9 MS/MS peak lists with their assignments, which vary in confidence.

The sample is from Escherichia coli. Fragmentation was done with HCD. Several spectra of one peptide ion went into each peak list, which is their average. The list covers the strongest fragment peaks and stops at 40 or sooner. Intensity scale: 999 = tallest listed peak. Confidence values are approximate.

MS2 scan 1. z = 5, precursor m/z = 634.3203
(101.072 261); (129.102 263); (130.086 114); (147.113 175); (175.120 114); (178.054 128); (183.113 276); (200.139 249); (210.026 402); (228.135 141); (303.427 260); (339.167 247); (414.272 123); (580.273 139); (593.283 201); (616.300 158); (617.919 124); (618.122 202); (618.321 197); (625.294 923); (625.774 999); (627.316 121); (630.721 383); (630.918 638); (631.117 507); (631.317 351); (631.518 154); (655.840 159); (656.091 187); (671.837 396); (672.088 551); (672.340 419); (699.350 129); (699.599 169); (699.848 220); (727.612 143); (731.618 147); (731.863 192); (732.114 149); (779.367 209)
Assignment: QVQQPVM[Oxidation]DRYQQHGM[Oxidation]APLTQEQKPVAK
Assignment confidence: about even, 60%
Labelled peaks:
- 101.072: a1
- 129.102: y1-H2O
- 130.086: y1-NH3
- 147.113: y1
- 200.139: a2
- 228.135: b2
- 339.167: b3-NH3
- 414.272: y4
- 630.721: prec-H2O^5+
- 630.918: prec-NH3^5+
- 631.117: prec-NH3^5+ isotope
- 631.317: b10^2+

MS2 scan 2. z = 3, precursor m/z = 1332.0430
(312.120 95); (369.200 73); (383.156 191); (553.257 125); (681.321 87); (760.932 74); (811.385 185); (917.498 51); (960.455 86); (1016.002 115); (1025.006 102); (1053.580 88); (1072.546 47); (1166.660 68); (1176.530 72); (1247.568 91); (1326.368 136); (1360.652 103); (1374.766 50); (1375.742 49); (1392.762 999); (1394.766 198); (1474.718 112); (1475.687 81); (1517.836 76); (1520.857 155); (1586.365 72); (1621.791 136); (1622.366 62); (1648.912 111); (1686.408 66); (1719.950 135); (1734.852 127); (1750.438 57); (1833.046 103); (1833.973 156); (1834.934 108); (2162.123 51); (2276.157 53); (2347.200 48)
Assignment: Q[Gln->pyro-Glu]EAALGAGAAHSEALNFIVNTILAQKPELSAQLTAIGHR
Assignment confidence: almost certain, 99%
Mods: cyclisation to pyroglutamate on Q1 | Theoretical neutral mass: 3993.1072 Da | Share of listed intensity explained: 74%
Labelled peaks:
- 312.120: b3
- 369.200: y3
- 383.156: b4
- 553.257: b6
- 681.321: b8
- 760.932: y14^2+
- 811.385: b17^2+
- 960.455: b11
- 1016.002: b21-H2O^2+
- 1025.006: b21^2+
- 1053.580: y10
- 1072.546: b22-H2O^2+
- 1166.660: y11
- 1176.530: b13
- 1247.568: b14
- 1326.368: prec-NH3^3+
- 1360.652: b15
- 1375.742: y13-NH3
- 1392.762: y13
- 1517.836: y28^2+
- 1520.857: y14
- 1586.365: y29^2+
- 1648.912: y15
- 1719.950: y16
- 1734.852: b18
- 1833.046: y17

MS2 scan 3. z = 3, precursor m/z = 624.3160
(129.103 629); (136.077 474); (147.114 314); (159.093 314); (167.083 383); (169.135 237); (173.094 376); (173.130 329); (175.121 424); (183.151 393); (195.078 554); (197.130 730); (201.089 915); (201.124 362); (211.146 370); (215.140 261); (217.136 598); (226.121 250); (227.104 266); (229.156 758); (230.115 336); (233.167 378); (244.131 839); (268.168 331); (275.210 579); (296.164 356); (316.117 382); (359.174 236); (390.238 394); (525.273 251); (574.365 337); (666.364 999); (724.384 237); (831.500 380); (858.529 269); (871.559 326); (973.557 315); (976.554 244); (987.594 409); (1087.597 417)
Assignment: Q[Gln->pyro-Glu]LAEDPFNNWVALN[Deamidated]KK
Assignment confidence: highly likely, 95%
Mods: cyclisation to pyroglutamate on Q1 and deamidation on N14 | Theoretical neutral mass: 1869.9261 Da | Share of listed intensity explained: 37%
Labelled peaks:
- 129.103: y1-H2O
- 147.114: y1
- 159.093: immonium W
- 197.130: a2
- 268.168: a3
- 275.210: y2
- 296.164: b3
- 316.117: internal-AED
- 359.174: internal-PFN
- 390.238: y3
- 574.365: y5
- 666.364: y11^2+
- 973.557: y8
- 1087.597: y9

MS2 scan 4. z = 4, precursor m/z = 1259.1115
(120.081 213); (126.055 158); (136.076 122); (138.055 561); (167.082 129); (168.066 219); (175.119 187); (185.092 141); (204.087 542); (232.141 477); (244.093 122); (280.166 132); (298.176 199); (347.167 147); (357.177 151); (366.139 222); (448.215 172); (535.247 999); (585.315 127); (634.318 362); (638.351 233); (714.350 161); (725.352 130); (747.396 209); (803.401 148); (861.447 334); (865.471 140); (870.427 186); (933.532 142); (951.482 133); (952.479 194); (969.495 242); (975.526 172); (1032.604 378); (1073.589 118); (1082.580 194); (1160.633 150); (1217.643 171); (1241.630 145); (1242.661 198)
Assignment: QDLATGGVQVLSSTFLDETPSLAPN[Deamidated]GTM[Oxidation]VIYSSSQGM[Oxidation]GSVLNLVSTDGR
Assignment confidence: highly likely, 90%
Mods: deamidation on N25, oxidation on M28 and oxidation on M37 | Theoretical neutral mass: 5032.4169 Da | Share of listed intensity explained: 61%
Labelled peaks:
- 120.081: immonium F
- 136.076: immonium Y
- 167.082: internal-PS-H2O
- 175.119: y1
- 185.092: internal-PS
- 232.141: y2
- 244.093: b2
- 280.166: internal-PSL-H2O
- 298.176: internal-PSL
- 347.167: y3
- 357.177: b3
- 448.215: y4
- 535.247: y5
- 634.318: y6
- 725.352: b8-NH3
- 747.396: y7
- 861.447: y8
- 870.427: b9
- 951.482: b10-H2O
- 952.479: b10-NH3
- 969.495: b10
- 1073.589: y10
- 1082.580: b11
- 1160.633: y11
- 1217.643: y12

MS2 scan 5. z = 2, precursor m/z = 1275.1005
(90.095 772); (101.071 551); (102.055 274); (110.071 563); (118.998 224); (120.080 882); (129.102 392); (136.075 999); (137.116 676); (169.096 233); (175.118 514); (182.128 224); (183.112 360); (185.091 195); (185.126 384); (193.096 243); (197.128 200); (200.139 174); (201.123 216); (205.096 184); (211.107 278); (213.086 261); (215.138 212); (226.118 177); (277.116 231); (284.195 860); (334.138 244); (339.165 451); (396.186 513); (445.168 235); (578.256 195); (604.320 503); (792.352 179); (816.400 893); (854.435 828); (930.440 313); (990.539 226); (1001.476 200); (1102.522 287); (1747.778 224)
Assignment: QVQGFEIN[Deamidated]GN[Deamidated]TGSLTANPDCVINR
Assignment confidence: highly likely, 90%
Mods: deamidation on N8 and deamidation on N10 | Theoretical neutral mass: 2548.1864 Da | Share of listed intensity explained: 40%
Labelled peaks:
- 101.071: a1
- 102.055: immonium E
- 120.080: immonium F
- 175.118: y1
- 200.139: a2
- 211.107: b2-NH3
- 334.138: internal-GFE
- 339.165: b3-NH3
- 396.186: b4-NH3
- 604.320: y5
- 816.400: y7
- 930.440: y8
- 1001.476: y9
- 1102.522: y10
- 1747.778: y17

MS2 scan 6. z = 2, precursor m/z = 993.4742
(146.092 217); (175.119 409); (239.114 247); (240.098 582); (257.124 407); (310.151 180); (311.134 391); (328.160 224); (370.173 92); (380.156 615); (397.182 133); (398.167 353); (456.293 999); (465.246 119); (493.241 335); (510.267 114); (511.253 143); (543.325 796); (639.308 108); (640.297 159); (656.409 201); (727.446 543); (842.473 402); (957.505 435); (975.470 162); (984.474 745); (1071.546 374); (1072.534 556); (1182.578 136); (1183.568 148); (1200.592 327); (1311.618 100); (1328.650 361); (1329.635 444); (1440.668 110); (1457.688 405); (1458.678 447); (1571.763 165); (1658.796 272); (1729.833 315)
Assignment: QQASLEEQN[Deamidated]N[Deamidated]DALSPAIR
Assignment confidence: almost certain, 99%
Mods: deamidation on N9 and deamidation on N10 | Theoretical neutral mass: 1984.9338 Da | Share of listed intensity explained: 80%
Labelled peaks:
- 175.119: y1
- 239.114: b2-H2O
- 240.098: b2-NH3
- 257.124: b2
- 310.151: b3-H2O
- 311.134: b3-NH3
- 328.160: b3
- 397.182: b4-H2O
- 398.167: b4-NH3
- 456.293: y4
- 510.267: b5-H2O
- 511.253: b5-NH3
- 543.325: y5
- 639.308: b6-H2O
- 640.297: b6-NH3
- 656.409: y6
- 727.446: y7
- 842.473: y8
- 957.505: y9
- 984.474: prec-H2O^2+
- 1072.534: y10
- 1182.578: y11-H2O
- 1183.568: y11-NH3
- 1200.592: y11
- 1311.618: y12-H2O
- 1329.635: y12
- 1440.668: y13-H2O
- 1458.678: y13
- 1571.763: y14
- 1658.796: y15
- 1729.833: y16

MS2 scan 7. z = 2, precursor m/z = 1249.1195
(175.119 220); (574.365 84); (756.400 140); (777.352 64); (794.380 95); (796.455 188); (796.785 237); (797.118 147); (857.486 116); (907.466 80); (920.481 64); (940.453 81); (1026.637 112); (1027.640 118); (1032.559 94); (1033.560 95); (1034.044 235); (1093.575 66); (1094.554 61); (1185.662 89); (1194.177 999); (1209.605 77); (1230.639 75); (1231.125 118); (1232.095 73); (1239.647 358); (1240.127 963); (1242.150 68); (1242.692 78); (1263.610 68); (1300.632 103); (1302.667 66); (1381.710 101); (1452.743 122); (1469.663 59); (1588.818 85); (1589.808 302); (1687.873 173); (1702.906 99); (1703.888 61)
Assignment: Q[Deamidated]VSDGVAHIHASFN[Deamidated]NTIVTITDR
Assignment confidence: about even, 45%
Other candidates: Q[Deamidated]VSDGVAHIHASFNN[Deamidated]TIVTITDR (less likely, 35%); QVSDGVAHIHASFN[Deamidated]N[Deamidated]TIVTITDR (less likely, 10%)
Labelled peaks for the leading candidate:
- 175.119: y1
- 777.352: b8-H2O
- 920.481: y16^2+
- 1034.044: y19^2+
- 1240.127: prec-H2O^2+
- 1381.710: y12
- 1452.743: y13
- 1589.808: y14
- 1702.906: y15
- 1703.888: y15 isotope

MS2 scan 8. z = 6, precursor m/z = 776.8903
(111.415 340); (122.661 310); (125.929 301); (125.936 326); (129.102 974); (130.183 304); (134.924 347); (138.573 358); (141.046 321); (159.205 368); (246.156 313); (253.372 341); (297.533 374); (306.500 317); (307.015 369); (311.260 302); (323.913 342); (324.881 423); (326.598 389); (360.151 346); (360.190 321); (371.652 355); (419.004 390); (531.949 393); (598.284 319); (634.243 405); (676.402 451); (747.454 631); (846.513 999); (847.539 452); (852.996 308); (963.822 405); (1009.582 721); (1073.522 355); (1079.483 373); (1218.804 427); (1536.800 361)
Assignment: QAFHDASFMLRPAHQQQVADILRDPEASEN[Deamidated]DKYVALQFLR
Assignment confidence: about even, 60%
Labelled peaks:
- 676.402: y5
- 747.454: y6
- 846.513: y7
- 1009.582: y8
- 1073.522: b19-H2O^2+

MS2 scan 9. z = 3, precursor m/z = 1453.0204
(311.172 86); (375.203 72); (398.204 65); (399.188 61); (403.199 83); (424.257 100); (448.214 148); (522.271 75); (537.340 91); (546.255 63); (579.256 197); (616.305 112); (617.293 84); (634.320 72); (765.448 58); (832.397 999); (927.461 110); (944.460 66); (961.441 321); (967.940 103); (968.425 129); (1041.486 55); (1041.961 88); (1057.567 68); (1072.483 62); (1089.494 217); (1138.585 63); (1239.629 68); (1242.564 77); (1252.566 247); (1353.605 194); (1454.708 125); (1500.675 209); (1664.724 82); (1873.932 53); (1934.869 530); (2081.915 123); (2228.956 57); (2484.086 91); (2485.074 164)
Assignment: QTSVFAPNVLILDQN[Deamidated]MTPSAFFPSSYFTYQEPGVMSADR
Assignment confidence: highly likely, 90%
Mods: deamidation on N15 | Theoretical neutral mass: 4356.0395 Da | Share of listed intensity explained: 88%
Labelled peaks:
- 311.172: internal-PNV
- 398.204: b4-H2O
- 399.188: b4-NH3
- 403.199: internal-PSAF
- 424.257: internal-PNVL
- 448.214: y4
- 537.340: internal-PNVLI
- 546.255: b5-NH3
- 579.256: y5
- 616.305: b6-H2O
- 617.293: b6-NH3
- 634.320: b6
- 832.397: y8
- 927.461: b9-NH3
- 961.441: y9
- 967.940: y17^2+
- 968.425: y17^2+ isotope
- 1041.486: y18^2+
- 1057.567: b10
- 1072.483: y10-NH3
- 1089.494: y10
- 1242.564: y22^2+
- 1252.566: y11
- 1353.605: y12
- 1500.675: y13
- 1873.932: b17
- 1934.869: y17
- 2081.915: y18
- 2228.956: y19
- 2484.086: y22
- 2485.074: y22 isotope